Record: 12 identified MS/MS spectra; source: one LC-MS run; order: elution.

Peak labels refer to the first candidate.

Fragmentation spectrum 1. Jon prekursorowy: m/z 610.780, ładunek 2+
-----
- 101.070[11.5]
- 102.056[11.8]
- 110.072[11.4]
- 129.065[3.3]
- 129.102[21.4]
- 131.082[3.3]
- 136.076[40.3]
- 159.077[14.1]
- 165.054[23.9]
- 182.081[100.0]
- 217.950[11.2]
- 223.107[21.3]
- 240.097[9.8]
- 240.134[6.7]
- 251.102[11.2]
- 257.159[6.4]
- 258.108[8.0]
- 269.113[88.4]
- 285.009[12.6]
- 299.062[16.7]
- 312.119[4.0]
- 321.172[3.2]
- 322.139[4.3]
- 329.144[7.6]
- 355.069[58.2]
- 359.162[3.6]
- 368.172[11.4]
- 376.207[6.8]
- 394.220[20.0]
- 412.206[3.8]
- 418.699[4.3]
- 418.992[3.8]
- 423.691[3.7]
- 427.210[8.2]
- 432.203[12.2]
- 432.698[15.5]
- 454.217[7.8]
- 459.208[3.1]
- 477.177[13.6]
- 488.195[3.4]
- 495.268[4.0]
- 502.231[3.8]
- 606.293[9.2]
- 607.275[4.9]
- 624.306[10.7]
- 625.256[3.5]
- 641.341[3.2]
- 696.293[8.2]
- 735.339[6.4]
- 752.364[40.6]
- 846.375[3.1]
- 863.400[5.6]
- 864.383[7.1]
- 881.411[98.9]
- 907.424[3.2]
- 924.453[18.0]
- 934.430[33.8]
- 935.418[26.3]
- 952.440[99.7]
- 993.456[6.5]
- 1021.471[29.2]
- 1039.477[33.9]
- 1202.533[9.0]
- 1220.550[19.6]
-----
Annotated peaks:
| m/z | ion |
|---|---|
| 182.08 | y1 |
| 952.44 | b8 |
| 881.41 | b7 |
| 269.11 | y2 |
| 752.36 | b6 |
| 136.08 | Imm-Y |
| 1039.48 | b9 |
| 934.43 | b8-H2O |
| 1021.47 | b9-H2O |
| 935.42 | b8-NH3 |
| 394.22 | b3 |
| 1220.55 | p |
| 924.45 | a8 |
| 432.70 | b7-NH3^2 |
| 159.08 | AS internal |
| 432.20 | b7-H2O^2 |
| 102.06 | Imm-E |
| 101.07 | Imm-Q |
| 368.17 | b6-NH3^2 |
| 110.07 | Imm-H |
| 251.10 | y2-H2O |
| 624.31 | b5 |
| 240.10 | EQ-H2O internal |
| 606.29 | b5-H2O |
| 258.11 | EQ internal |
| 329.14 | QEA internal |
| 864.38 | b7-NH3 |
| 376.21 | b3-H2O |
| 240.13 | b2-NH3 |
| 257.16 | b2 |
| 735.34 | b6-NH3 |
| 863.40 | b7-H2O |
| 607.28 | b5-NH3 |
| 322.14 | y3-H2O |
| 495.27 | b4 |
| 488.20 | TEQE internal |
| 131.08 | AS-CO internal |
Best match: KQHTEQEASY
Confidence in the match: very high
Alternatives: -
Protein: Unconventional myosin-Id (MYO1D, O94832) | Species: Homo sapiens | Precursor neutral mass: 1219.545 Da | Residues whose order the peaks leave open: K1-Q2

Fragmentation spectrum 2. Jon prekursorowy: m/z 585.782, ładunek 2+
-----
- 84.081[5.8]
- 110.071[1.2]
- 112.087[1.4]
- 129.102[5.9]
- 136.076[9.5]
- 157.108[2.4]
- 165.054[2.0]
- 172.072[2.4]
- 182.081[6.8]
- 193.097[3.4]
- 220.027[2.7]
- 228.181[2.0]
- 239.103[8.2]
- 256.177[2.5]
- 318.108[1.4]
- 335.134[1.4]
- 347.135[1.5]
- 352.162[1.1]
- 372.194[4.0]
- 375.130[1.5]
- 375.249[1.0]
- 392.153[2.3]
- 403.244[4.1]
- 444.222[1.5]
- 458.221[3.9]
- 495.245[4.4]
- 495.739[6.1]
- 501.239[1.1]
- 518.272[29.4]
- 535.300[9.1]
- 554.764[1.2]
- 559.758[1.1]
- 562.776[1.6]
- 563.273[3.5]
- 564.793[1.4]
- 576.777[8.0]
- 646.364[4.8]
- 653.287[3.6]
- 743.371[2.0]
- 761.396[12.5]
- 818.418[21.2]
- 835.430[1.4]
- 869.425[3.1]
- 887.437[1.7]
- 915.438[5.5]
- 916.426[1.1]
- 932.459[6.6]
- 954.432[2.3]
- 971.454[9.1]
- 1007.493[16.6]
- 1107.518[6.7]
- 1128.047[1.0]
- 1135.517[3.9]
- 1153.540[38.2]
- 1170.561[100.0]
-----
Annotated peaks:
| m/z | ion |
|---|---|
| 1170.56 | p |
| 518.27 | b4 |
| 818.42 | b7 |
| 761.40 | b6 |
| 136.08 | Imm-Y |
| 239.10 | y2 |
| 576.78 | p-H2O^2 |
| 182.08 | y1 |
| 932.46 | b8 |
| 84.08 | Imm-K-NH3 |
| 915.44 | b8-NH3 |
| 646.36 | b5 |
| 495.25 | b9^2 |
| 403.24 | b3 |
| 372.19 | b6-H2O^2 |
| 458.22 | b8-NH3^2 |
| 653.29 | y6 |
| 256.18 | b2 |
| 228.18 | a2 |
| 112.09 | Imm-R-NH3 |
| 335.13 | y3-H2O |
| 375.25 | a3 |
Best match: RVFDKDGNGY
Confidence in the match: very high
Alternatives: -
Protein: Calmodulin-1 (CALM1, P0DP23) | Species: Homo sapiens | Precursor neutral mass: 1169.549 Da | Residues whose order the peaks leave open: R1-V2

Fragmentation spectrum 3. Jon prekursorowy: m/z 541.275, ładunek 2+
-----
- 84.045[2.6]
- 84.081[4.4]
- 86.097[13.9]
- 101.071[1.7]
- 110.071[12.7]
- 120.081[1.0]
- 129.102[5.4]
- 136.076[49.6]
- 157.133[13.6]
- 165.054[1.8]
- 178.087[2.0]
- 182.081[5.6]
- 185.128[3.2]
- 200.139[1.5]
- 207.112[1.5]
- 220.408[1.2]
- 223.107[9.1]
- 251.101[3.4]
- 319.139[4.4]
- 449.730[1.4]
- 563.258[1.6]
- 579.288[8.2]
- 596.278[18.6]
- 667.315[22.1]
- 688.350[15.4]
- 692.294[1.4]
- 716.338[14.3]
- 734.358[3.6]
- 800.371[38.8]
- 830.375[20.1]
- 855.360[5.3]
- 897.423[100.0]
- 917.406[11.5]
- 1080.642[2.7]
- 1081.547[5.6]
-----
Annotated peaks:
| m/z | ion |
|---|---|
| 897.42 | y7 |
| 136.08 | Imm-Y |
| 800.37 | y6 |
| 86.10 | Imm-L/I |
| 157.13 | a2 |
| 110.07 | Imm-H |
| 579.29 | PPQQQ internal |
| 1081.55 | p |
| 182.08 | y1 |
| 319.14 | y2 |
| 185.13 | b2 |
| 84.05 | Imm-Q-NH3 |
| 101.07 | Imm-Q |
Best match: ALPPQQQHY
Confidence in the match: high
Alternatives: -
Protein: Nardilysin (NRDC, O43847) | Species: Homo sapiens | Precursor neutral mass: 1080.535 Da | Residues whose order the peaks leave open: A1-L2, P4-Q7

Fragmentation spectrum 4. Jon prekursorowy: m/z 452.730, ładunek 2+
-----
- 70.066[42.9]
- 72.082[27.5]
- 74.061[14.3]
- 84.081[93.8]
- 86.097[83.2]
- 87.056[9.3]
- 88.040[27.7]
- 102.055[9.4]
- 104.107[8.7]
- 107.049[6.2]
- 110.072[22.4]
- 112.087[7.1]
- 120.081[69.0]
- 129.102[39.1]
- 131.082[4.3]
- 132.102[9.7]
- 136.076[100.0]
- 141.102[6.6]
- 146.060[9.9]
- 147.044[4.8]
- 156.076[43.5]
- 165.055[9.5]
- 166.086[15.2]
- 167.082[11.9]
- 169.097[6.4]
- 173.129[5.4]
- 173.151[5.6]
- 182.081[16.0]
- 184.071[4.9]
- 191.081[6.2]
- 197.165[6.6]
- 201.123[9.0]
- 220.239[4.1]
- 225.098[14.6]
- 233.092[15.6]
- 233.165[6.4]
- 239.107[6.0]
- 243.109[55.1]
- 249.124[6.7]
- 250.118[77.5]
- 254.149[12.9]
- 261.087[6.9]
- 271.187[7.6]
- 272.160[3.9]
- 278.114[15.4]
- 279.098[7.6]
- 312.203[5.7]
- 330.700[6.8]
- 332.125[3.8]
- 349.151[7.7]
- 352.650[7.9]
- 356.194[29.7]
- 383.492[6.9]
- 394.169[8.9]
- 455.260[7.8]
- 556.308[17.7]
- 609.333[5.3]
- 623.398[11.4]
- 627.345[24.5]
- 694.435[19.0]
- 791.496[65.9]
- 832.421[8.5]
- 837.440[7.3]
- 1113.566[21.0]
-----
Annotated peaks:
| m/z | ion |
|---|---|
| 136.08 | Imm-Y |
| 86.10 | Imm-L/I |
| 250.12 | a2 |
| 243.11 | y2 |
| 156.08 | y1 |
| 356.19 | y3 |
| 72.08 | Imm-V |
| 627.35 | y6 |
| 110.07 | Imm-H |
| 556.31 | y5 |
| 278.11 | b2 |
| 225.10 | y2-H2O |
| 74.06 | Imm-T |
| 254.15 | ATV-H2O internal |
| 87.06 | a1 |
| 201.12 | TV internal |
| 455.26 | y4 |
| 349.15 | b3 |
| 261.09 | b2-NH3 |
| 173.13 | TV-CO internal |
| 609.33 | y6-H2O |
| 272.16 | ATV internal |
| 332.13 | b3-NH3 |
Best match: NYATVISH
Confidence in the match: very high
Alternatives: -
Protein: Large ribosomal subunit protein uL2 (RPL8, P62917) | Species: Homo sapiens | Precursor neutral mass: 903.445 Da | Residues whose order the peaks leave open: N1-Y2

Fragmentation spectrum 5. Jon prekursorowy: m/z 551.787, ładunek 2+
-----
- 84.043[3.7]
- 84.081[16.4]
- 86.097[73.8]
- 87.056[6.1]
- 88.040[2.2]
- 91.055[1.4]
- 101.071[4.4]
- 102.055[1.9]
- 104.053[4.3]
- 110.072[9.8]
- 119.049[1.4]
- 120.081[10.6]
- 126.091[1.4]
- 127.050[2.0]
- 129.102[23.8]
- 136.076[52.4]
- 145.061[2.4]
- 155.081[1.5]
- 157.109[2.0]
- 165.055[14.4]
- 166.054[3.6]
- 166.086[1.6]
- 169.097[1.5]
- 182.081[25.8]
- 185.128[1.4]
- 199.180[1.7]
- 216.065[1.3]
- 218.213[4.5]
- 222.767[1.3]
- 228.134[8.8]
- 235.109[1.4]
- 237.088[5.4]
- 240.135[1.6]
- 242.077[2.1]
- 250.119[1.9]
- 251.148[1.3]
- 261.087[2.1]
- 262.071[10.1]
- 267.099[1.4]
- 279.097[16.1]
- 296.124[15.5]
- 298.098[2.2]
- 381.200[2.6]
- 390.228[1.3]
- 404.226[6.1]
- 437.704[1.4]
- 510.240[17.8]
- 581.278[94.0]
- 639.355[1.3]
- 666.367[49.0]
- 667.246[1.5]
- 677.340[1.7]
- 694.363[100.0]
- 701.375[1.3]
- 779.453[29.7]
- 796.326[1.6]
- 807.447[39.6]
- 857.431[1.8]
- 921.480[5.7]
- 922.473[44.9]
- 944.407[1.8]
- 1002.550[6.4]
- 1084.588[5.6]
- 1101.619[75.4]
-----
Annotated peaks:
| m/z | ion |
|---|---|
| 694.36 | b6 |
| 581.28 | b5 |
| 86.10 | Imm-L/I |
| 136.08 | Imm-Y |
| 666.37 | a6 |
| 807.45 | b7 |
| 779.45 | a7 |
| 182.08 | y1 |
| 510.24 | b4 |
| 279.10 | y2-NH3 |
| 296.12 | y2 |
| 110.07 | Imm-H |
| 228.13 | IN internal |
| 87.06 | Imm-N |
| 404.23 | b7^2 |
| 84.04 | Imm-E-H2O |
| 381.20 | b3 |
| 102.06 | Imm-E |
| 677.34 | b6-NH3 |
| 185.13 | AI internal |
Best match: RSHEAIINY
Confidence in the match: very high
Alternatives: -
Protein: Probable helicase with zinc finger domain (HELZ, P42694) | Species: Homo sapiens | Precursor neutral mass: 1101.559 Da | Residues whose order the peaks leave open: R1-H3

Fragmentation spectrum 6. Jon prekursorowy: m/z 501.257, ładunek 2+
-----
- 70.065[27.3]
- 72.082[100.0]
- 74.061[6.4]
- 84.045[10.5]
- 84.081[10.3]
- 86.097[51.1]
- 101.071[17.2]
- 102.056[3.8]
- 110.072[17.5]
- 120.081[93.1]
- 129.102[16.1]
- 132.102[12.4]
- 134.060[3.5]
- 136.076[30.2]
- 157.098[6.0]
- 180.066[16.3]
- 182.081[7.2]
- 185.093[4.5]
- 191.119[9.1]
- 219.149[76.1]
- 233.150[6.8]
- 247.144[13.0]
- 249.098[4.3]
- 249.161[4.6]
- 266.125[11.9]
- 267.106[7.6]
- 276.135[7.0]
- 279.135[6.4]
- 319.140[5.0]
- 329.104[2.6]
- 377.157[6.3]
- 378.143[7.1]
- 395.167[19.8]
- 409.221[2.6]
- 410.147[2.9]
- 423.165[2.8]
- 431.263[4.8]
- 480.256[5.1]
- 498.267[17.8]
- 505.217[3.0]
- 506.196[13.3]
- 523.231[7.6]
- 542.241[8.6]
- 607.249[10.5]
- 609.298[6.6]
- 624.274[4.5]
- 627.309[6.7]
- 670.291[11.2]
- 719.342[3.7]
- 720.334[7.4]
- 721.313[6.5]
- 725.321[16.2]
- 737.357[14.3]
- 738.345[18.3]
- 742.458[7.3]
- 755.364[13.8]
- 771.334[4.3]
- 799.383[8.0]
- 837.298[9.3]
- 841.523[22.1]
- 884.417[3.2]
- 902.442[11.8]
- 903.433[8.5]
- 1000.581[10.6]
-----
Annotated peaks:
| m/z | ion |
|---|---|
| 72.08 | Imm-V |
| 120.08 | Imm-F |
| 219.15 | a2 |
| 86.10 | Imm-L/I |
| 395.17 | QEH internal |
| 738.35 | y6-NH3 |
| 498.27 | y4 |
| 110.07 | Imm-H |
| 101.07 | Imm-Q |
| 737.36 | y6-H2O |
| 755.36 | y6 |
| 247.14 | b2 |
| 132.10 | y1 |
| 266.13 | HQ internal |
| 902.44 | y7 |
| 84.05 | Imm-E-H2O |
| 276.14 | FQ internal |
| 233.15 | y2 |
| 627.31 | y5 |
| 609.30 | y5-H2O |
| 74.06 | Imm-T |
| 377.16 | QEH-H2O internal |
| 480.26 | y4-H2O |
| 624.27 | b5-NH3 |
| 102.06 | Imm-E |
Best match: VFQEHQTL
Confidence in the match: very high
Alternatives: -
Protein: Src substrate cortactin (CTTN, Q14247) | Species: Homo sapiens | Precursor neutral mass: 1000.499 Da | Residues whose order the peaks leave open: H5-Q6

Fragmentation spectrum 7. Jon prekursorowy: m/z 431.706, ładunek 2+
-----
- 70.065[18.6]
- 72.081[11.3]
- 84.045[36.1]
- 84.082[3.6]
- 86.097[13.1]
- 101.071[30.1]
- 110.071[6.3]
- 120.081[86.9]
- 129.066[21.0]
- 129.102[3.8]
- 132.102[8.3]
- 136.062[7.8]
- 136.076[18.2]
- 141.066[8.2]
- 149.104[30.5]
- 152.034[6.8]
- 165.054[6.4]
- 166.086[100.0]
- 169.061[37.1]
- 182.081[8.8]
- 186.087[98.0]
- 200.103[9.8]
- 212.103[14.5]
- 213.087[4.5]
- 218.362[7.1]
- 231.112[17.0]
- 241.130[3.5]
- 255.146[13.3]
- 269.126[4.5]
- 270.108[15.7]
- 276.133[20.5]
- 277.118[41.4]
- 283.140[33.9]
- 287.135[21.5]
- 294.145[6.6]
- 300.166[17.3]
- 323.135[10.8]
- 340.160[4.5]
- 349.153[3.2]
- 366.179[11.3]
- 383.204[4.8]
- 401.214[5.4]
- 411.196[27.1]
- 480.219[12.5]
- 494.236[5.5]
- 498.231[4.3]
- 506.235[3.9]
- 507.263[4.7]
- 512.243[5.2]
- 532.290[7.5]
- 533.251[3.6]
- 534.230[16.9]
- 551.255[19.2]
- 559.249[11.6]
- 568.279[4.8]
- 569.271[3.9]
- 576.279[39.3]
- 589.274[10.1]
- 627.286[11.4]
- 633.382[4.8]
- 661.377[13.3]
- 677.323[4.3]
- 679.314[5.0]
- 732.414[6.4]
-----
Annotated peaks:
| m/z | ion |
|---|---|
| 166.09 | y1 |
| 186.09 | b2 |
| 120.08 | Imm-F |
| 277.12 | y2-NH3 |
| 576.28 | y6 |
| 169.06 | b2-NH3 |
| 84.05 | Imm-Q-NH3 |
| 283.14 | PGGA internal |
| 101.07 | Imm-Q |
| 411.20 | PGGAQ internal |
| 287.14 | b3 |
| 129.07 | GA internal |
| 276.13 | y2-H2O |
| 551.26 | b7-H2O |
| 70.07 | Imm-P |
| 270.11 | b3-NH3 |
| 212.10 | PGG internal |
| 480.22 | b6-H2O |
| 559.25 | y6-NH3 |
| 366.18 | b4-H2O |
| 200.10 | AQ internal |
| 294.15 | y2 |
| 679.31 | b8-H2O |
| 269.13 | b3-H2O |
| 677.32 | y7 |
| 498.23 | b6 |
| 569.27 | b7 |
Best match: GQTPGGAQF
Confidence in the match: very high
Alternatives: -
Protein: Cullin-1 (CUL1, Q13616) | Species: Homo sapiens | Precursor neutral mass: 861.397 Da | Residues whose order the peaks leave open: G1-Q2, P4-G6

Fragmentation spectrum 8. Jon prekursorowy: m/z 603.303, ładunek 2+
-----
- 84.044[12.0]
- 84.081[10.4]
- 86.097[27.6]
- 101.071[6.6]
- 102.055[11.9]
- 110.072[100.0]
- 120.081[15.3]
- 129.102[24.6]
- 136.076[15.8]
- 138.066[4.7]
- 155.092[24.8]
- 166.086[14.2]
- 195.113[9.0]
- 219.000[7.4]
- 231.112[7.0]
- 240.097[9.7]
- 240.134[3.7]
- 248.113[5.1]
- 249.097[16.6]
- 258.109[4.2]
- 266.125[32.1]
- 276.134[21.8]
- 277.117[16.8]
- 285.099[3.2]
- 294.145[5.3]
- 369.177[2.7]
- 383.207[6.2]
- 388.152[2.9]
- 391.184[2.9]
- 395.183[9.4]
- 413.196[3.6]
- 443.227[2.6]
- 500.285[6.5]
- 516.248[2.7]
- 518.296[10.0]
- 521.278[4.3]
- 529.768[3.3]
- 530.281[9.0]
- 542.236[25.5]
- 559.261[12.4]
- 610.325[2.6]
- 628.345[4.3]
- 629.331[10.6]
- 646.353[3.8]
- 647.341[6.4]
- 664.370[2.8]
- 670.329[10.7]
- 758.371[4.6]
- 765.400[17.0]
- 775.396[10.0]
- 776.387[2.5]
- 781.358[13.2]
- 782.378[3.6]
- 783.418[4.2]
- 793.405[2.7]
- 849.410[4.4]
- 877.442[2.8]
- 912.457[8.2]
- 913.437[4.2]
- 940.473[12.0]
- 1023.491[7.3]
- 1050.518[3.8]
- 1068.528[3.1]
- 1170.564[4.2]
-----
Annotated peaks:
| m/z | ion |
|---|---|
| 110.07 | Imm-H |
| 266.13 | b2 |
| 86.10 | Imm-L/I |
| 542.24 | b4 |
| 276.13 | y2-H2O |
| 765.40 | b6-H2O |
| 277.12 | y2-NH3 |
| 249.10 | b2-NH3 |
| 120.08 | Imm-F |
| 166.09 | y1 |
| 84.04 | Imm-E-H2O |
| 940.47 | y7 |
| 102.06 | Imm-E |
| 670.33 | b5 |
| 84.08 | Imm-K-NH3 |
| 518.30 | FEKI internal |
| 775.40 | y6-H2O |
| 240.10 | EQ-H2O internal |
| 395.18 | b3-H2O |
| 912.46 | b7 |
| 1023.49 | b8-NH3 |
| 101.07 | Imm-Q |
| 647.34 | y5-NH3 |
| 383.21 | b6-H2O^2 |
| 294.15 | y2 |
| 248.11 | b2-H2O |
| 783.42 | b6 |
| 258.11 | EQ internal |
| 646.35 | y5-H2O |
| 1050.52 | y8-H2O |
| 413.20 | b3 |
| 1068.53 | y8 |
| 664.37 | y5 |
| 793.41 | y6 |
| 776.39 | y6-NH3 |
Best match: HQFEKIEQF
Confidence in the match: very high
Alternatives: -
Protein: Serine--tRNA ligase, cytoplasmic (SARS1, P49591) | Species: Homo sapiens | Precursor neutral mass: 1204.591 Da | Residues whose order the peaks leave open: none

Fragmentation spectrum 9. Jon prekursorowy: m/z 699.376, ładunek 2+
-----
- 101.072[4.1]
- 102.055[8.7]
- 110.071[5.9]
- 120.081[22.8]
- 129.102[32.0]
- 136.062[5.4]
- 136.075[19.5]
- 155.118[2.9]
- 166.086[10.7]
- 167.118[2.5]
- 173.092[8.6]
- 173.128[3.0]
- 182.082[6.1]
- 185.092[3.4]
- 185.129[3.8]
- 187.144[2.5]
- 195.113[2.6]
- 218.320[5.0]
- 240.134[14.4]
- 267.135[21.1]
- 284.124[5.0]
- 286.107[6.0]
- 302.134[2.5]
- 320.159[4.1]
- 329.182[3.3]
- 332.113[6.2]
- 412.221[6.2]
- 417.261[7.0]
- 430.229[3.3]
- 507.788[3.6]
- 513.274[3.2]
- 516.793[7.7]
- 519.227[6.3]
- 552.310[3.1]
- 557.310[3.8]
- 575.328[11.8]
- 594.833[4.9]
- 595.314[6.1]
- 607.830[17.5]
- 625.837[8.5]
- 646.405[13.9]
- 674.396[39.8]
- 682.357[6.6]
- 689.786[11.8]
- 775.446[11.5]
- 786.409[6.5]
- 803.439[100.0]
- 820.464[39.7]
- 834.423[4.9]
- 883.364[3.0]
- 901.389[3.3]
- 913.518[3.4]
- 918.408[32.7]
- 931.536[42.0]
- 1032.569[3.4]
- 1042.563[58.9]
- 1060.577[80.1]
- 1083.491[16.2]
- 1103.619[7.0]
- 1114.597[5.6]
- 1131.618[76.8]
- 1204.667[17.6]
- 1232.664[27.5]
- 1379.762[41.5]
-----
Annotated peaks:
| m/z | ion |
|---|---|
| 803.44 | b7 |
| 1060.58 | b9 |
| 1131.62 | b10 |
| 1042.56 | b9-H2O |
| 931.54 | b8 |
| 674.40 | b6 |
| 1232.66 | b11 |
| 120.08 | Imm-F |
| 267.14 | y2 |
| 1204.67 | a11 |
| 607.83 | b11-H2O^2 |
| 646.41 | a6 |
| 575.33 | b5 |
| 775.45 | a7 |
| 166.09 | y1 |
| 102.06 | Imm-E |
| 173.09 | AT internal |
| 417.26 | b3 |
| 1103.62 | a10 |
| 786.41 | b7-NH3 |
| 595.31 | y5 |
| 1114.60 | b10-NH3 |
| 284.12 | EAT-H2O internal |
| 320.16 | y3-H2O |
| 913.52 | b8-H2O |
| 329.18 | KEA internal |
| 430.23 | KEAT internal |
| 302.13 | EAT internal |
Best match: RFLGTVEKEATF
Confidence in the match: very high
Alternatives: -
Protein: Cold shock domain-containing protein E1 (CSDE1, O75534) | Species: Homo sapiens | Precursor neutral mass: 1396.737 Da | Residues whose order the peaks leave open: R1-L3, G4-T5

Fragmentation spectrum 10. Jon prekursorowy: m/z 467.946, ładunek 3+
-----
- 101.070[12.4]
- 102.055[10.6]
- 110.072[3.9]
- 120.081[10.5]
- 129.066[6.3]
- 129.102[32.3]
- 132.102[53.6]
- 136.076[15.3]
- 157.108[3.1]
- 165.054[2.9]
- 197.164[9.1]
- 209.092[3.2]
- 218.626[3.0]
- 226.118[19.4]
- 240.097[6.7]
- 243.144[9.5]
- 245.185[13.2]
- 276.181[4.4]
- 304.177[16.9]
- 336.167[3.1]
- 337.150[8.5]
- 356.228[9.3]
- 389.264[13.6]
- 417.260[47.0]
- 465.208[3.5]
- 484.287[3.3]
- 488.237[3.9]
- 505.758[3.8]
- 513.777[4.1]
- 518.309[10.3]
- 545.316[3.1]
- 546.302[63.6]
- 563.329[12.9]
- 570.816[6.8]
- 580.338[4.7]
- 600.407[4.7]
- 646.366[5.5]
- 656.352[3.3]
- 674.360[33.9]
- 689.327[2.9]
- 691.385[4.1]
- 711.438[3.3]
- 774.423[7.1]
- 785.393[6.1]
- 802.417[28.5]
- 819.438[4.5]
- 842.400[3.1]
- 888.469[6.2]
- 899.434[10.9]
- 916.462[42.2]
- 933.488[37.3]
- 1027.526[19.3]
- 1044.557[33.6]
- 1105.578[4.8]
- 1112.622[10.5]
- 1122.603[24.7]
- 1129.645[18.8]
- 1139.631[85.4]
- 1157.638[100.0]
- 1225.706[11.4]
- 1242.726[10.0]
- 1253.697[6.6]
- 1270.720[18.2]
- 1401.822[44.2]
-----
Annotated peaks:
| m/z | ion |
|---|---|
| 1157.64 | b9 |
| 1139.63 | b9-H2O |
| 546.30 | b4 |
| 132.10 | y1 |
| 417.26 | b3 |
| 1401.82 | p |
| 916.46 | b7 |
| 674.36 | b5 |
| 1044.56 | b8 |
| 802.42 | b6 |
| 1027.53 | b8-NH3 |
| 1129.65 | a9 |
| 1270.72 | b10 |
| 304.18 | b2 |
| 389.26 | a3 |
| 245.19 | y2 |
| 101.07 | Imm-Q |
| 899.43 | b7-NH3 |
| 102.06 | Imm-E |
| 120.08 | Imm-F |
| 518.31 | a4 |
| 1242.73 | a10 |
| 243.14 | NK internal |
| 356.23 | NKI internal |
| 774.42 | a6 |
| 570.82 | b9-NH3^2 |
| 1253.70 | b10-NH3 |
| 888.47 | a7 |
| 785.39 | b6-NH3 |
| 646.37 | a5 |
| 600.41 | y5 |
| 276.18 | a2 |
| 513.78 | b8-H2O^2 |
| 656.35 | b5-H2O |
| 711.44 | y6-NH3 |
| 484.29 | QNKI internal |
Best match: RFLEQQNKILL
Confidence in the match: very high
Alternatives: -
Protein: Vimentin (VIM, P08670) | Species: Homo sapiens | Precursor neutral mass: 1400.816 Da | Residues whose order the peaks leave open: R1-F2

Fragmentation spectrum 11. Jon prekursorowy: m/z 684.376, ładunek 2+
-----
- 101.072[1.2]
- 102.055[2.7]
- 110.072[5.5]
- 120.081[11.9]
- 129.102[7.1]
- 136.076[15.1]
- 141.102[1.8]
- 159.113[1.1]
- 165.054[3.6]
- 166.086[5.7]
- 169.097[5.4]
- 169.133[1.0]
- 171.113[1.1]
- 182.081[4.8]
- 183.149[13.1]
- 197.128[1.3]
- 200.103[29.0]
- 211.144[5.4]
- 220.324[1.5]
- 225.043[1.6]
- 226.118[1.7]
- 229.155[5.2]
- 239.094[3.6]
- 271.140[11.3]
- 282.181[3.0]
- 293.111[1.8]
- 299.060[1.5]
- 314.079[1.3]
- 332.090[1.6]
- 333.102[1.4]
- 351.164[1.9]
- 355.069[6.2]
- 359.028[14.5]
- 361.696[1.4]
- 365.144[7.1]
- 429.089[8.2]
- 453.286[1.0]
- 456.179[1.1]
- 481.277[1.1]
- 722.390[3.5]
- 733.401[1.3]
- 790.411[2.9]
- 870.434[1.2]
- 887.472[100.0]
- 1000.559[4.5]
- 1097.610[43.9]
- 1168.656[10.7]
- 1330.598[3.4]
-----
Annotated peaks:
| m/z | ion |
|---|---|
| 887.47 | y9 |
| 1097.61 | y11 |
| 200.10 | b2 |
| 183.15 | PL-CO internal |
| 120.08 | Imm-F |
| 271.14 | b3 |
| 1168.66 | y12 |
| 166.09 | y1 |
| 169.10 | AP internal |
| 211.14 | PL internal |
| 1000.56 | y10 |
| 282.18 | APL internal |
| 351.16 | b4-NH3 |
| 141.10 | AP-CO internal |
| 733.40 | y7 |
| 101.07 | Imm-Q |
| 481.28 | b5 |
Best match: AQAPLPGGPRASVF
Confidence in the match: very high
Alternatives: -
Protein: Solute carrier family 67 member A1 (SLC67A1, Q96BI1) | Species: Homo sapiens | Precursor neutral mass: 1366.737 Da | Residues whose order the peaks leave open: A1-Q2, P6-G7, G8-V13

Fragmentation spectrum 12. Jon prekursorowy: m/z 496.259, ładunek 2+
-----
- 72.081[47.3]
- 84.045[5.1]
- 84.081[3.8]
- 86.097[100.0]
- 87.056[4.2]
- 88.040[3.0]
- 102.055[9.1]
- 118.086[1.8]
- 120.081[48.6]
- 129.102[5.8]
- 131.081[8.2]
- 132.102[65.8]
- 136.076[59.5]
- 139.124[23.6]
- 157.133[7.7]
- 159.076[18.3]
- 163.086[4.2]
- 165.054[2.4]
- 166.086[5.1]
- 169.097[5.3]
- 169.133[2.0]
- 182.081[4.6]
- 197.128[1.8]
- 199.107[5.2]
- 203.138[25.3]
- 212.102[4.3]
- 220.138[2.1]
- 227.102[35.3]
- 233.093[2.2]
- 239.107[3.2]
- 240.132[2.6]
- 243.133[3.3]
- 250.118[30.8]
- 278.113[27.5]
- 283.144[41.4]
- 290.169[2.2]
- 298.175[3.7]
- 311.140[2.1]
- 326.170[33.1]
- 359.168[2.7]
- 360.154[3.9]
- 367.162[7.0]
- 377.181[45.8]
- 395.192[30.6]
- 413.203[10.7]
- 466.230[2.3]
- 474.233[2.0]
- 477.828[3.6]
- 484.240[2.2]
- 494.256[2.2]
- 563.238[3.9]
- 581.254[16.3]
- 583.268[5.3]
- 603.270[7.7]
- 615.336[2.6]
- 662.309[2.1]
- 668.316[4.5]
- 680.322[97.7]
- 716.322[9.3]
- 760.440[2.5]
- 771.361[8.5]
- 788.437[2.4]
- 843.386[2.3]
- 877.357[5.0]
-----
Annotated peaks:
| m/z | ion |
|---|---|
| 86.10 | Imm-L/I |
| 132.10 | y1 |
| 136.08 | Imm-Y |
| 72.08 | Imm-V |
| 377.18 | b3 |
| 227.10 | PE internal |
| 326.17 | VPE internal |
| 250.12 | a2 |
| 278.11 | b2 |
| 203.14 | y2 |
| 159.08 | SA internal |
| 413.20 | PEVS internal |
| 102.06 | Imm-E |
| 771.36 | b7-H2O |
| 131.08 | SA-CO internal |
| 603.27 | b5 |
| 199.11 | PE-CO internal |
| 84.05 | Imm-E-H2O |
| 87.06 | a1 |
| 360.15 | b3-NH3 |
| 359.17 | b3-H2O |
| 615.34 | y6 |
| 843.39 | b8-NH3 |
| 290.17 | y3 |
| 484.24 | PEVSA internal |
| 474.23 | b4 |
| 169.13 | VP-CO internal |
| 197.13 | VP internal |
Best match: NYVPEVSAL
Confidence in the match: very high
Alternatives: -
Protein: Small ribosomal subunit protein eS17 (RPS17, P08708) | Species: Homo sapiens | Precursor neutral mass: 990.503 Da | Residues whose order the peaks leave open: N1-Y2

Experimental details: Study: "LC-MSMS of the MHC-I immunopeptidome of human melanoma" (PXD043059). Biological source: Homo sapiens. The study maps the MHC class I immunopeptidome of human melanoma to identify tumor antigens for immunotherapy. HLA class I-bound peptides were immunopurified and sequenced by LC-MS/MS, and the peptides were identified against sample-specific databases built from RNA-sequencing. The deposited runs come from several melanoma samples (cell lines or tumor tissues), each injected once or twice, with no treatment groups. The sample: extract: MHC class I immunoprecipitated peptides. A protease was not used on the sample before the peptides were measured. Acquisition instrument: orbitrap.